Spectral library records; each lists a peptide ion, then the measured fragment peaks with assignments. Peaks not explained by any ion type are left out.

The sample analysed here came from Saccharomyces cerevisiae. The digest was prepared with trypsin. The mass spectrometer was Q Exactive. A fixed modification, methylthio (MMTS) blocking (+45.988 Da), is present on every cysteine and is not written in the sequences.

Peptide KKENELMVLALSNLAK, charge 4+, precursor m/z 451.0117
• (129.102 259) [b2²⁺]
• (130.086 141) [y1-NH3]
• (147.113 327) [y1]
• (185.165 194) [int VL-CO]
• (201.122 494) [y2-NH3]
• (202.081 386) [int SN]
• (213.158 124) [int VL]
• (218.149 137) [y2]
• (245.130 85) [int LM]
• (299.173 99) [int NLA]
• (315.165 318) [b5²⁺]
• (331.233 95) [y3]
• (386.203 80) [int ALSN]
• (428.249 104) [y4-NH3]
• (437.229 85) [b7²⁺]
• (445.276 90) [y4]
• (486.762 94) [b8²⁺]
• (532.306 999) [y5]
• (645.389 422) [y6]
• (716.429 269) [y7]
• (742.407 147) [b6]
• (873.447 145) [b7]
• (972.524 143) [b8]
Confidence: 99%

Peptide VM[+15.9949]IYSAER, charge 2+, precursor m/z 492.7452
• (72.081 835) [immonium V]
• (84.045 66) [immonium E-H2O]
• (86.097 678) [immonium L/I]
• (102.055 41) [immonium E]
• (131.081 24) [int SA-CO]
• (136.076 160) [immonium Y]
• (158.092 93) [y1-NH3]
• (159.076 22) [int SA]
• (175.119 264) [y1]
• (183.113 177) [b2-CH4SO]
• (247.111 528) [b2]
• (287.137 42) [y2-NH3]
• (296.196 40) [b3-CH4SO]
• (360.194 63) [b3]
• (375.197 58) [y3]
• (460.746 118) [parent-CH4SO²⁺]
• (462.230 268) [y4]
• (607.281 21) [y5-H2O]
• (608.264 38) [y5-NH3]
• (625.292 711) [y5]
• (738.376 999) [y6]
• (821.413 109) [y7-CH4SO]
• (885.409 54) [y7]
Confidence: 99%